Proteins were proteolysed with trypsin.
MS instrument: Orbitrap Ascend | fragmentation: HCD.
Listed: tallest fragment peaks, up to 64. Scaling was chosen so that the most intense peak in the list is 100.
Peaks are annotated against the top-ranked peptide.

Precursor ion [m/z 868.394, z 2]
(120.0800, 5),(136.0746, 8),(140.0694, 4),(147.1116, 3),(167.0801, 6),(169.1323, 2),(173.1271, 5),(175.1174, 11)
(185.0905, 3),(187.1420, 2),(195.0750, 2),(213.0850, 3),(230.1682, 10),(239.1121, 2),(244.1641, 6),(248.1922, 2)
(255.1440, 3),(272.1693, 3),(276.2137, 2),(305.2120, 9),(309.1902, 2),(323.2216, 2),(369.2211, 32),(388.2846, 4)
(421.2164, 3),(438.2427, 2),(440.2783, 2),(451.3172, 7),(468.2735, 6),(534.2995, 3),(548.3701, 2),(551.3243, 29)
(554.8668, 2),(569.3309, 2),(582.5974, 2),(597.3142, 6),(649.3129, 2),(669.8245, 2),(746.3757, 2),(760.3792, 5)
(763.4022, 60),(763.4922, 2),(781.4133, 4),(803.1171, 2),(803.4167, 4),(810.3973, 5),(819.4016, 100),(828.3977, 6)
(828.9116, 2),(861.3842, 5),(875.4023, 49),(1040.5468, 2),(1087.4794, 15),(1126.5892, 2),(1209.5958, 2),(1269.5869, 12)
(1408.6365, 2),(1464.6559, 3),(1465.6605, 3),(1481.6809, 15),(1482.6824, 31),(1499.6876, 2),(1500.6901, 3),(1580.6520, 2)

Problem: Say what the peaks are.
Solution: 136.0746 -> imm. Y; 175.1174 -> y1; 185.0905 -> int(DP-CO); 213.0850 -> int(DP); 255.1440 -> y2-NH3; 272.1693 -> y2; 305.2120 -> cleaved tag; 369.2211 -> y3; 438.2427 -> y4-H3PO4; 440.2783 -> a1; 468.2735 -> b1; 551.3243 -> y5-H3PO4; 597.3142 -> b2; 760.3792 -> b3; 763.4022 -> y7-H3PO4; 819.4016 -> parent-H3PO4^2+; 861.3842 -> y7; 875.4023 -> b4; 1087.4794 -> b6; 1269.5869 -> b8-H3PO4

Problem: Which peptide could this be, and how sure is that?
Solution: (tmtpro)-YEYDPDIS(ph)PPR
Est. probability: 0.99

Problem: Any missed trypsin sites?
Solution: The peptide contains none.

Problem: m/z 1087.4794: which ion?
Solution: m/z 1087.4794 is b6: the first 6 residues (YEYDPD), charge 1+.

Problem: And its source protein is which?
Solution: BUD13 homolog (BUD13, Q9BRD0, Homo sapiens), residues 318 to 328.